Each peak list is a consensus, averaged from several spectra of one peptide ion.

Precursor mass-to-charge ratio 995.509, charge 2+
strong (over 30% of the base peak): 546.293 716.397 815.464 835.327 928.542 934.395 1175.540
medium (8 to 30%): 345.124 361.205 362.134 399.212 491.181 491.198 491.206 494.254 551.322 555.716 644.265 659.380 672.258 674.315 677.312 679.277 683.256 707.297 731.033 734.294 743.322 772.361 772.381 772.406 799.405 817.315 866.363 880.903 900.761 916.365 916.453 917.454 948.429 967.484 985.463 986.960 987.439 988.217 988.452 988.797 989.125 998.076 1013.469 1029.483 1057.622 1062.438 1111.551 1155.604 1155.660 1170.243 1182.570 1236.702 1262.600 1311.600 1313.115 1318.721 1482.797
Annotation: 546.293 y6; 659.380 y7 +I; 716.397 y8 +G; 815.464 y9 +V; 928.542 y10 +L; 1155.660 y12 +VQ; 1318.721 y13 +Y; 362.134 b3 +MET; 672.258 b5 +FY; 835.327 b6 +Y; 934.395 b7 +V; 1062.438 b8 +Q; 1175.540 b9 +L; 491.198 b4-H2O; 817.315 b6-H2O; 916.365 b7-H2O; 644.265 a5; 986.960 parent-NH3++
Candidate: METFYYVQLVGISVGGAR (almost certain, 99%)
Modified residues: none
Molecular formula: C91H140N22O26S
Calculated monoisotopic mass: 1989.0030 Da
Bond coverage: 9 of 17
Order taken from the database: M1-T3, F4-Y5, S13-R18

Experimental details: Material from Zea mays was analysed. The spectra were recorded with CID fragmentation.